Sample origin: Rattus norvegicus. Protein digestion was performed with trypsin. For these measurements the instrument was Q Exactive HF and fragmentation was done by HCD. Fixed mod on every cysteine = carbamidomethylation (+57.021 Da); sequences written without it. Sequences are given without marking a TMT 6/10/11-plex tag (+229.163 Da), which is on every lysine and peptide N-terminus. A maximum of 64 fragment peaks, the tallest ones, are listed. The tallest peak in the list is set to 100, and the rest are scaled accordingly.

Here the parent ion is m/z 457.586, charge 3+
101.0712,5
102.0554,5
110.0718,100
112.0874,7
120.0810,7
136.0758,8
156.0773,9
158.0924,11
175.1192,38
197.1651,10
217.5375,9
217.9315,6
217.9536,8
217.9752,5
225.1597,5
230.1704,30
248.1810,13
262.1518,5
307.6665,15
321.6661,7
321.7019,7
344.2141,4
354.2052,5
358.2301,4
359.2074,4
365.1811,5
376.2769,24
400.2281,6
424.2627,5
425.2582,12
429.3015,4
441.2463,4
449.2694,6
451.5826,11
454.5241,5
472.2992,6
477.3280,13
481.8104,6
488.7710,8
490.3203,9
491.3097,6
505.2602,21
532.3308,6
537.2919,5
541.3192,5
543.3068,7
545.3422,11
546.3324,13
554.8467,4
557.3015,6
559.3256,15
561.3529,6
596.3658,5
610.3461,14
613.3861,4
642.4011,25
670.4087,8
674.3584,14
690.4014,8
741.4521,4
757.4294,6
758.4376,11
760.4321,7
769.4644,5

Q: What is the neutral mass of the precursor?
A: 1369.736 Da, obtained as 3 × (m/z − 1.00728).

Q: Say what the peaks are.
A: 175.1192 y_1, 545.3422 y_5, 642.4011 y_6, 321.7019 y_6^2, 505.2602 b_3, 321.6661 b_4^2, 365.1811 b_5^2, 158.0924 y_1-NH3, 400.2281 b_2-H2O, 451.5826 prec-H2O^3, 110.0718 H immonium, 112.0874 R-NH3 immonium, 230.1704 cleaved tag

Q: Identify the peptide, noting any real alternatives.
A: GMSHSPSVALR
ID confidence: good, 95%

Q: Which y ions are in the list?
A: y1, y5 and y6.

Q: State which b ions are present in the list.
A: b3, b4 and b5.

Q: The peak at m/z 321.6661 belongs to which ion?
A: You are looking at b_4^2 at m/z 321.6661, which corresponds to the first 4 residues (GMSH), charge 2+.